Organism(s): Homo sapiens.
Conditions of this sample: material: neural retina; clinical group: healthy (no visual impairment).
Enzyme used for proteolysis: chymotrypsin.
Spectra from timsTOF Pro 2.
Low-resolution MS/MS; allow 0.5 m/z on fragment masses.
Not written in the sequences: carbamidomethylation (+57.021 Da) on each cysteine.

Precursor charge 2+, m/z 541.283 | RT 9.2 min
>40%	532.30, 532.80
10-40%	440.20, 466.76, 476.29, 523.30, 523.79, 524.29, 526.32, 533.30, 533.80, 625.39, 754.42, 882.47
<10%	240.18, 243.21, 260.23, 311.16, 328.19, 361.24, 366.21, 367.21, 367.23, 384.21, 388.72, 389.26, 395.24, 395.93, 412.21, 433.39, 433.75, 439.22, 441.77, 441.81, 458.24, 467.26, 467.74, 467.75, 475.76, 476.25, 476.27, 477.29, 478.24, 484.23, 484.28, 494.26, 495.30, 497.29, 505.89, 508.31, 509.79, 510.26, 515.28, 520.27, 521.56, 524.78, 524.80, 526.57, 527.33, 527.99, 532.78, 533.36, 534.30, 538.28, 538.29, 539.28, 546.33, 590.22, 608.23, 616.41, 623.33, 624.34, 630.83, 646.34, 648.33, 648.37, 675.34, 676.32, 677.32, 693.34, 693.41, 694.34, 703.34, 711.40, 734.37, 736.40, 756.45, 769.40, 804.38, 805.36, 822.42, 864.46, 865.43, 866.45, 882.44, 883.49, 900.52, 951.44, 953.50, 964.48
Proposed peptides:
1. QAQEVHEKL (99%)
PTMs: none | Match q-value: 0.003 | Source protein: Triosephosphate isomerase (TPI1, P60174) | Neutral mass: 1080.551 Da | Peptide ends: one end was not made by the enzyme | Stretches of unproven order: K8-L9
Fragment annotation: y2-NH3 at 243.21 | y2 at 260.23 | b3-NH3 at 311.16 | b3 at 328.19 | y3 at 389.26 | b4-H2O at 439.22 | b4-NH3 at 440.20 | y4-H2O at 508.31 | y4 at 526.32 | prec-H2O++ at 532.30 | b5-H2O at 538.29 | y5 at 625.39 | b6-H2O at 675.34 | b6-NH3 at 676.32 | b6-NH3 isotope at 677.32 | b6 at 693.34 | y6-H2O at 736.40 | y6 at 754.42 | b7-H2O at 804.38 | b7 at 822.42 | y7-H2O at 864.46 | y7-NH3 at 865.43 | y7 at 882.47 | y7 isotope at 883.49 | y8 at 953.50